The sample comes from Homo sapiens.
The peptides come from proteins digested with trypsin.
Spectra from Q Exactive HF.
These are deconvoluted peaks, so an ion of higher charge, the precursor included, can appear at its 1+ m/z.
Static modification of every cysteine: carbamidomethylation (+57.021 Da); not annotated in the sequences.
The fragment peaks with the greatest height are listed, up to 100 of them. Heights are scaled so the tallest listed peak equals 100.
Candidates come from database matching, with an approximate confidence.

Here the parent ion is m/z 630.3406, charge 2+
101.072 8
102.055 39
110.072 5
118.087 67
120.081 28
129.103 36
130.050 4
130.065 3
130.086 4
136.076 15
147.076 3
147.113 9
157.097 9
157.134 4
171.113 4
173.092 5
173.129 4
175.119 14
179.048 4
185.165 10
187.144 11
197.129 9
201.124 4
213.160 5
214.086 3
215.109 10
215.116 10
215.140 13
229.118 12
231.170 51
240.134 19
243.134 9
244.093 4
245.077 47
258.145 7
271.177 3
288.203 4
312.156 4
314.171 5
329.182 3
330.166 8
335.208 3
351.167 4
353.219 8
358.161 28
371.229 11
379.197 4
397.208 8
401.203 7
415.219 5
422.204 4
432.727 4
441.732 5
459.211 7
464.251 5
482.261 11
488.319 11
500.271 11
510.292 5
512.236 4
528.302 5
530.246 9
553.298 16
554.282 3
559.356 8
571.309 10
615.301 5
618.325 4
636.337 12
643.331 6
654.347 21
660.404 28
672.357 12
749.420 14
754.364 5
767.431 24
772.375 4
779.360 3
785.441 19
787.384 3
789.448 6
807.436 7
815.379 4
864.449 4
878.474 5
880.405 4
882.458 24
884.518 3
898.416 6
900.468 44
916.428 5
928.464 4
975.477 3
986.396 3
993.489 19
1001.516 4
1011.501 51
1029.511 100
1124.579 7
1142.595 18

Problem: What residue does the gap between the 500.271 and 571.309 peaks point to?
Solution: Delta = 71.038; match: alanine (A) (residue mass 71.037).

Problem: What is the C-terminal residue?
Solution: The residue is valine (V).

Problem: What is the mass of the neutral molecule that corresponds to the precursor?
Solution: The value is 1258.667 Da, the product of (m/z − 1.00728) and 2.

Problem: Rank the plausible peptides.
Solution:
1) EKLEATIN[+0.9840]ELV [99%]

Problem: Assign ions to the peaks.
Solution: 102.055: a1, 118.087: y1, 173.092: internal-AT, 187.144: internal-TI-28, 197.129: internal-TI-18, 201.124: internal-IN[+0.9840]-28, 213.160: y2-18, 215.140: internal-TI, 229.118: internal-IN[+0.9840], 231.170: y2, 240.134: b2-18, 243.134: internal-LE, 245.077: internal-N[+0.9840]E, 258.145: b2, 312.156: internal-TIN[+0.9840]-18, 314.171: internal-LEA, 330.166: internal-TIN[+0.9840], 353.219: b3-18, 358.161: internal-IN[+0.9840]E, 371.229: b3, 401.203: internal-ATIN[+0.9840], 415.219: internal-LEAT, 441.732: b8-18^2, 459.211: internal-TIN[+0.9840]E, 482.261: b4-18, 500.271: b4, 553.298: b5-18, 554.282: b5-17, 571.309: b5, 654.347: b6-18, 672.357: b6, 767.431: b7-18, 785.441: b7, 882.458: b8-18, 900.468: b8, 1001.516: a9, 1011.501: b9-18, 1029.511: b9, 1124.579: b10-18, 1142.595: b10

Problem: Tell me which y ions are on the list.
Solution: y1 and y2.

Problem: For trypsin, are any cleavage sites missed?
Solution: 1, on the C-terminal side of K2.

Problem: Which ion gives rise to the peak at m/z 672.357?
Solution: m/z 672.357 is identified as b6, representing the first 6 residues (EKLEAT), charge 1+.

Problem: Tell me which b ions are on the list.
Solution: b2, b3, b4, b5, b6, b7, b8, b9 and b10.